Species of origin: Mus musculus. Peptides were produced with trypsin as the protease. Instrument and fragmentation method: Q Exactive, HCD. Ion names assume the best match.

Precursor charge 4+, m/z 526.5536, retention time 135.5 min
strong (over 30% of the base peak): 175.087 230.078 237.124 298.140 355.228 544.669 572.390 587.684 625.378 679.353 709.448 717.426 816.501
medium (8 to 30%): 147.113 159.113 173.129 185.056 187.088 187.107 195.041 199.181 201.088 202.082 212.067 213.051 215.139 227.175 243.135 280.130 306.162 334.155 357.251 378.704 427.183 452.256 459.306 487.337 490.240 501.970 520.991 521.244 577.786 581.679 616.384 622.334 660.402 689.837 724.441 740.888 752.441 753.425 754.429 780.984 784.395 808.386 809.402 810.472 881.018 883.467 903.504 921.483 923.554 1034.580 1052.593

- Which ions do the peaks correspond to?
  y1: 147.113
y2-NH3: 187.107
a2: 202.082
b2-H2O: 212.067
b2-NH3: 213.051
b2: 230.078
y6 2+: 355.228
y4: 459.306
y13 3+: 520.991
y14 3+: 544.669
y5: 572.390
y15 3+: 587.684
y16 3+: 625.378
y6: 709.448
y12 2+: 724.441
y13 2+: 780.984
y14 2+: 816.501
y15 2+: 881.018

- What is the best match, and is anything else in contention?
  DNLEALQRPMLLHLVRGK (high, 99%)

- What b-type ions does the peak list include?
  b2.